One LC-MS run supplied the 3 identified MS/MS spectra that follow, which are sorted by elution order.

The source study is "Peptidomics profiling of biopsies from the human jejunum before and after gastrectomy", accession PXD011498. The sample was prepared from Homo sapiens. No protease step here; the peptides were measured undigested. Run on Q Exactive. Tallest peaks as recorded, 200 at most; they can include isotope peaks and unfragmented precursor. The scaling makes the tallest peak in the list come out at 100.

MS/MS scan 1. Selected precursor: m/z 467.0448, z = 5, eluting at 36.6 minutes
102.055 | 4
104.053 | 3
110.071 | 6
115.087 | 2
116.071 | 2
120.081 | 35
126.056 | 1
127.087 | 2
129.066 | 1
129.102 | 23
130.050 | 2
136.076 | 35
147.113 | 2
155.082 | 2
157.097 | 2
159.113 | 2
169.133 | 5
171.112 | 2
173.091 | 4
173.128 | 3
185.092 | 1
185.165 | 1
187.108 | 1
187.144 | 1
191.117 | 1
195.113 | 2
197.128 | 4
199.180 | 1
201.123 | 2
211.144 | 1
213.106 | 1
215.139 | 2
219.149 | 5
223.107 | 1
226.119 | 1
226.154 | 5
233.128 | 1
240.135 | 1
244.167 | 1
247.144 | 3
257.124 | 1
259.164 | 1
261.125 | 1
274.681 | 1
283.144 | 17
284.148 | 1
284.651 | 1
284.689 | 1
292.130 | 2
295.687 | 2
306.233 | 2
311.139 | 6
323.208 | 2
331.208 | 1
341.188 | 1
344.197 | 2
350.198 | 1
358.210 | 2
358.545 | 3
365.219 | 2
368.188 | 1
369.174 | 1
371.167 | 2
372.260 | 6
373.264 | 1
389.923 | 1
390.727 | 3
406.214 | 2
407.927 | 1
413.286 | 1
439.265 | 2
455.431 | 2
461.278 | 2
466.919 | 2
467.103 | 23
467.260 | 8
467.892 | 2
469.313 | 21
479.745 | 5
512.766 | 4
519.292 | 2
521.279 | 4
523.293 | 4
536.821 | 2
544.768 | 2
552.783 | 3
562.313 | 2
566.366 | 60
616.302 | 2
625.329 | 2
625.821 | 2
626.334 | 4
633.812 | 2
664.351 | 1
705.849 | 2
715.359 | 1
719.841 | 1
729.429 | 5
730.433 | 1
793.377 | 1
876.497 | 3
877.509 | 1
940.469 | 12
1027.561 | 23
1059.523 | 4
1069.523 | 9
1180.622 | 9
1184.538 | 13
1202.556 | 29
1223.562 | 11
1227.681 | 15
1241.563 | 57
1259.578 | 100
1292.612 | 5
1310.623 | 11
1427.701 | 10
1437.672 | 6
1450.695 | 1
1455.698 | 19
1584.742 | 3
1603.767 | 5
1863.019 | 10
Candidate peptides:
- ESRGLRVC[+57.0215]EDGPVFYPPPKK - 0.99
Calculated monoisotopic mass: 2330.1841 Da
Explained intensity: 68%
Bonds covered: 10 of 19
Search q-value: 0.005
Peak identities:
- y_1, 147.113
- y_3, 372.260
- y_4, 469.313
- y_5, 566.366
- y_6, 729.429
- y_6^2, 365.219
- y_7, 876.497
- y_9^3, 358.210
- b_6^2, 350.198
- b_8^2, 479.745
- b_10, 1202.556
- b_11, 1259.578
- b_13, 1455.698
- y_1-H2O, 129.102
- b_7-H2O^2, 390.727
- b_8-H2O, 940.469
- b_9-H2O, 1069.523
- b_10-H2O, 1184.538
- b_11-H2O, 1241.563
- b_13-NH3^2, 719.841
- b_14-NH3^2, 793.377
- a_1, 102.055
- a_13, 1427.701
- int(GP-CO), 127.087
- int(GP), 155.082
- int(PV-CO), 169.133
- int(GL), 171.112
- int(PP), 195.113
- int(PV), 197.128
- int(VF-CO), 219.149
- int(PK), 226.154
- int(YP-CO), 233.128
- int(VF), 247.144
- int(YP), 261.125
- int(FY-CO), 283.144
- int(FY), 311.139
- int(PPK), 323.208
- int(PVF), 344.197
- int(DGPV), 369.174
- F immonium, 120.081
- Y immonium, 136.076
- int(FY-CO)+i, 284.148
- y_3+i, 373.264
- y_6+i, 730.433

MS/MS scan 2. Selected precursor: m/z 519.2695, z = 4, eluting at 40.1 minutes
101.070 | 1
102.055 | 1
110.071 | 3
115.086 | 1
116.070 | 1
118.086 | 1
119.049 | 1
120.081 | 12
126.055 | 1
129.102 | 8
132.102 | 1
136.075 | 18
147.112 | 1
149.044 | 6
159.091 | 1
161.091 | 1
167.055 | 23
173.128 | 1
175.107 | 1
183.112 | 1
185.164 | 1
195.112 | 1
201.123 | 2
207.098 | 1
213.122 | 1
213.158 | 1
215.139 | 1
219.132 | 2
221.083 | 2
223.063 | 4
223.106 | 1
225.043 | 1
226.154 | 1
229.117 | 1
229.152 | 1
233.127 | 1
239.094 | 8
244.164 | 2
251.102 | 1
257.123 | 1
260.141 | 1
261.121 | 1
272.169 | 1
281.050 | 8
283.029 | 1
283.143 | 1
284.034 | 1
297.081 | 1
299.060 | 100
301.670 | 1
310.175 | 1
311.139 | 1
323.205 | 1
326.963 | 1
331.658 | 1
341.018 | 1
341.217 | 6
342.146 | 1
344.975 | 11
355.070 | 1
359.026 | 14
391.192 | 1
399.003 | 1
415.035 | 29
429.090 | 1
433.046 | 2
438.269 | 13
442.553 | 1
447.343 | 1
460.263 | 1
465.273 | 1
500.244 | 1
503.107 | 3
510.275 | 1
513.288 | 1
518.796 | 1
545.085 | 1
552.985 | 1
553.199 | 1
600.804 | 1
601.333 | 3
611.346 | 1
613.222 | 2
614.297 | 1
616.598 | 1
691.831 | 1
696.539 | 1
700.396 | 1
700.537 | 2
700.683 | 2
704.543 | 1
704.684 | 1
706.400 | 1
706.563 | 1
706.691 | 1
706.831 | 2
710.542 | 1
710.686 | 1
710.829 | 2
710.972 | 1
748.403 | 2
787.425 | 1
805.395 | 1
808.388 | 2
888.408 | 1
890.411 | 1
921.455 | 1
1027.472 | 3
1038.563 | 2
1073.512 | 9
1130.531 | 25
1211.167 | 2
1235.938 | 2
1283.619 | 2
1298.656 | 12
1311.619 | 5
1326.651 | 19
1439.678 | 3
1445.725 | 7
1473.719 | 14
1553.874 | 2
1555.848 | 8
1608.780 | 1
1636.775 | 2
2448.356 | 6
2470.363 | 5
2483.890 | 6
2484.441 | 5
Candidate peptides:
- SRGLRVC[+57.0215]EDGPVFYPPPK - 0.90
Calculated monoisotopic mass: 2073.0466 Da
Explained intensity: 32%
Bonds covered: 9 of 17
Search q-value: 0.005
Peak identities:
- y_1, 147.112
- y_2, 244.164
- y_3, 341.217
- y_4, 438.269
- y_5, 601.333
- y_6, 748.403
- b_9, 1073.512
- b_10, 1130.531
- b_11^2, 614.297
- b_12, 1326.651
- b_13, 1473.719
- b_14, 1636.775
- y_1-H2O, 129.102
- y_2-H2O, 226.154
- y_3-H2O, 323.205
- a_12, 1298.656
- a_13, 1445.725
- a_14, 1608.780
- E immonium, 102.055
- F immonium, 120.081
- Y immonium, 136.075

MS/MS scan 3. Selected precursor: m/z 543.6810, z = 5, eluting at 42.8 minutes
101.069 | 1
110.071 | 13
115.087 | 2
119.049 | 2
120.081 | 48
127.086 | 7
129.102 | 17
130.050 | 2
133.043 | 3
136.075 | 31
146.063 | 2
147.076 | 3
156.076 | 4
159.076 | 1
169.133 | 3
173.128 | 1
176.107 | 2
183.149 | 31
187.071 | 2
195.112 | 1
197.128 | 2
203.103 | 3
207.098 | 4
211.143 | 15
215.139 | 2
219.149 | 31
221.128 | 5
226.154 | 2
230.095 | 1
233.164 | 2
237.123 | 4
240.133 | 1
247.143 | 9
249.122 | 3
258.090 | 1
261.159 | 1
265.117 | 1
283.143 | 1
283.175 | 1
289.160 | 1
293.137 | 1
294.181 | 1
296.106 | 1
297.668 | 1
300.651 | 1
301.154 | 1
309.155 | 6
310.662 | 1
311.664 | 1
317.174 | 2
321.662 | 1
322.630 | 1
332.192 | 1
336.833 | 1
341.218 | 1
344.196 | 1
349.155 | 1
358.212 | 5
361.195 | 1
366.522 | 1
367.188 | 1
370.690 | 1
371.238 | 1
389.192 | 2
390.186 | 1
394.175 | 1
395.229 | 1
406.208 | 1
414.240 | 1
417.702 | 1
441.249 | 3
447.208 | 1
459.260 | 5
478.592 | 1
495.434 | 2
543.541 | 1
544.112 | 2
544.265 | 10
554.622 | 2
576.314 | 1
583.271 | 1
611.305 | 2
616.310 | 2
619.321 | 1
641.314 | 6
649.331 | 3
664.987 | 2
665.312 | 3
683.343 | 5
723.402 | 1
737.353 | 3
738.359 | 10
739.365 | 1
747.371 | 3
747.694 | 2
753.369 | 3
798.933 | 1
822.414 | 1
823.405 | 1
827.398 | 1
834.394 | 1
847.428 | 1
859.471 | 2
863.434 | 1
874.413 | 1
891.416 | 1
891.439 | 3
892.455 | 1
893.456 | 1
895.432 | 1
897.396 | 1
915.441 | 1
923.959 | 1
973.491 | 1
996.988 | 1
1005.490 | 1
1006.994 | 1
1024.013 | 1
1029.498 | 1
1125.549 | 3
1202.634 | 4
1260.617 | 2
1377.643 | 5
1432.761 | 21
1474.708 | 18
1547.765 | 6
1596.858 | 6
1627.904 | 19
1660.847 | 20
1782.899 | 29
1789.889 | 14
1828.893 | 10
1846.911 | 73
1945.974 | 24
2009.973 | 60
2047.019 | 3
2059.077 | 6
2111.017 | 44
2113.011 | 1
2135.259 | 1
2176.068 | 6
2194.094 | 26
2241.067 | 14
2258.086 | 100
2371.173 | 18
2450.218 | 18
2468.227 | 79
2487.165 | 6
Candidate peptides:
- FVPIFTYGELQRM[+15.9949]QEKERNKGQ - 0.99
Calculated monoisotopic mass: 2713.3646 Da
Explained intensity: 71%
Bonds covered: 12 of 21
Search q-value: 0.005
Peak identities:
- y_1, 147.076
- y_3, 332.192
- y_7, 859.471
- y_12, 1547.765
- y_13, 1660.847
- y_14, 1789.889
- y_15, 1846.911
- y_15^2, 923.959
- y_15^3, 616.310
- y_16, 2009.973
- y_16^2, 1005.490
- y_17, 2111.017
- y_18, 2258.086
- y_18^3, 753.369
- y_19, 2371.173
- y_20, 2468.227
- y_20^3, 823.405
- b_2, 247.143
- b_3, 344.196
- y_1-NH3, 130.050
- y_2-NH3, 187.071
- y_13-CH4SO, 1596.858
- y_13-NH3^2, 822.414
- y_15-H2O, 1828.893
- y_15-NH3^2, 915.441
- y_16-CH4SO, 1945.974
- y_16-CH4SO^2, 973.491
- y_17-CH4SO, 2047.019
- y_18-CH4SO, 2194.094
- y_18-NH3, 2241.067
- y_20-H2O, 2450.218
- a_2, 219.149
- int(VP-CO), 169.133
- int(PI-CO), 183.149
- int(VP), 197.128
- int(PI), 211.143
- int(FT-CO), 221.128
- int(IF-CO), 233.164
- int(TY-CO), 237.123
- int(FT), 249.122
- int(IF), 261.159
- int(TY), 265.117
- int(PIF), 358.212
- int(PIFT), 459.260
- Q immonium, 101.069
- F immonium, 120.081
- Y immonium, 136.075